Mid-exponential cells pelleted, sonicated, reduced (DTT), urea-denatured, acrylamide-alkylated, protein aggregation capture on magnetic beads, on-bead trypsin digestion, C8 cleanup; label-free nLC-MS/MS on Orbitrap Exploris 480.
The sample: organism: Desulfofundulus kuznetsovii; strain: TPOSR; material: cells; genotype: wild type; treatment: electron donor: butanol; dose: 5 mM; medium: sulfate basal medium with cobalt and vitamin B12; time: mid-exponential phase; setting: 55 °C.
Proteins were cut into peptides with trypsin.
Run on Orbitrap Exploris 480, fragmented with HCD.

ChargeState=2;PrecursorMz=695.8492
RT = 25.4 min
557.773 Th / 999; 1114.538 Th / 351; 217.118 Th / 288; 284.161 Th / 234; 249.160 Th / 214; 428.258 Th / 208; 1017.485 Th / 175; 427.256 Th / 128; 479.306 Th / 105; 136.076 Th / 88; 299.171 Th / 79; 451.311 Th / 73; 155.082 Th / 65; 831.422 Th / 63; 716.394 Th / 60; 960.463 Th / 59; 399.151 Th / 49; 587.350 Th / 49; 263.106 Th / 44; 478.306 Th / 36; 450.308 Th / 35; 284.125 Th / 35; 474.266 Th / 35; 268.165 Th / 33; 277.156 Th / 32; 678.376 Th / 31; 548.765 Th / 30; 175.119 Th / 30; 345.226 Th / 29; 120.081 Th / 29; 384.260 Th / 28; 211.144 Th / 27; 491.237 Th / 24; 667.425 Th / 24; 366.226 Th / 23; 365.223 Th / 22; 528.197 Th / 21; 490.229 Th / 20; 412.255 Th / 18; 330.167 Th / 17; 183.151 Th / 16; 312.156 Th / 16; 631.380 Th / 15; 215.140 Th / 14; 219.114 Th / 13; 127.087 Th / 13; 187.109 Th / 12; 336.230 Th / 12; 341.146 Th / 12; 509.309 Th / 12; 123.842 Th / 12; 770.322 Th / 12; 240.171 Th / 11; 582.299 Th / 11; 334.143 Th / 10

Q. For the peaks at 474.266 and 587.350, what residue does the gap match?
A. The distance between the peaks is 113.084, which fits the residue mass of leucine or isoleucine (L/I), 113.084.

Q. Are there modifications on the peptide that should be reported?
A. None to report.

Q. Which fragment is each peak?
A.
mz,ion
175.119,y1 +R
345.226,y3 +AV
474.266,y4 +E
587.350,y5 +L
716.394,y6 +E
831.422,y7 +D
960.463,y8 +E
1017.485,y9 +G
1114.538,y10 +P
557.773,y10^2
277.156,b2 +YI
548.765,y10-H2O^2
249.160,a2
127.087,internal PG-CO
155.082,internal PG
183.151,internal IP-CO
211.144,internal IP
268.165,internal IPG
284.125,internal PGE
399.151,internal PGED
528.197,internal PGEDE
136.076,Y immonium

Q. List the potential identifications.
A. YIPGEDELEAVR
Match confidence: near certain, 99%
Other candidates: none close

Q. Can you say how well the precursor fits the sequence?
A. We calculate m/z 695.8461, so the error is +4.5 ppm.

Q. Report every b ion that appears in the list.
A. b2.

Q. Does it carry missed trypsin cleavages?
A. No site was missed.

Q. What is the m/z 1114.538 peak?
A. The peak at m/z 1114.538 comes from y10, that is, the last 10 residues (PGEDELEAVR), charge 1+.